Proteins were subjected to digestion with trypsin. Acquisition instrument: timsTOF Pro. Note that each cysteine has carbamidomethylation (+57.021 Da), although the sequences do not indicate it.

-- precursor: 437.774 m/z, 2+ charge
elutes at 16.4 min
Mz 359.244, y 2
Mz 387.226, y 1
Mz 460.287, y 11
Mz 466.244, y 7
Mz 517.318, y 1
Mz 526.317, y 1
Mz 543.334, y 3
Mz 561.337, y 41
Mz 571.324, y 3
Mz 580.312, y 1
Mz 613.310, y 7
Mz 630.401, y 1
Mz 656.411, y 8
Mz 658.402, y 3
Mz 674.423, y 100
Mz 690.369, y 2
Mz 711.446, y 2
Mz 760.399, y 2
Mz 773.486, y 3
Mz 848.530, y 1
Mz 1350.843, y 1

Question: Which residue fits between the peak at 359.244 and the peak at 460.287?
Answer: Gap 101.043: threonine (T), residue mass 101.048.

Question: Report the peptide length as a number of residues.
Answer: Its length is 8 residues.

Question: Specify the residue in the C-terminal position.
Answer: Arginine (R).

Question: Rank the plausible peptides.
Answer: TVLTTAIR (0.99)

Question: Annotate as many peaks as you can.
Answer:
- y3, 359.244
- y4, 460.287
- y5, 561.337
- y6, 674.423
- y7, 773.486
- y5-18, 543.334
- y6-18, 656.411
- internal LTTA, 387.226

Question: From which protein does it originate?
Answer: Elicitin (L914_09039, W2NDM6), residues 90 to 97; the same sequence is also encoded elsewhere (other genes: 3).

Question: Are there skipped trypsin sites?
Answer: Zero missed sites.